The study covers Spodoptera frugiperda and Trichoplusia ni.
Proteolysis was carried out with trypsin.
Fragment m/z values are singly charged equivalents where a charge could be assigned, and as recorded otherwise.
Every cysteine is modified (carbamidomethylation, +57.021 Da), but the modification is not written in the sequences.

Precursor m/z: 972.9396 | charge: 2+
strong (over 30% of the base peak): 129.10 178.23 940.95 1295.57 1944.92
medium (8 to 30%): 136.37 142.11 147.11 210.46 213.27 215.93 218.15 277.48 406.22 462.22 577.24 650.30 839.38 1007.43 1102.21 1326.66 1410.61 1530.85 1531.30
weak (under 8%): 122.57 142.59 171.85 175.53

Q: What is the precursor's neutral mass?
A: The expression (m/z − 1.00728) × 2 evaluates to 1943.865 Da.

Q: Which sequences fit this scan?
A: KFMQDPMEVYVDDEAK (prob. 99%)

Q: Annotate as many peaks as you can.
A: 1295.57 is y11; 129.10 is y1-H2O; 218.15 is y2; 839.38 is y7; 1007.43 is b8; 650.30 is b5; 1410.61 is y12; 577.24 is y5; 462.22 is y4; 147.11 is y1

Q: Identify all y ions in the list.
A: y1, y2, y4, y5, y7, y11 and y12.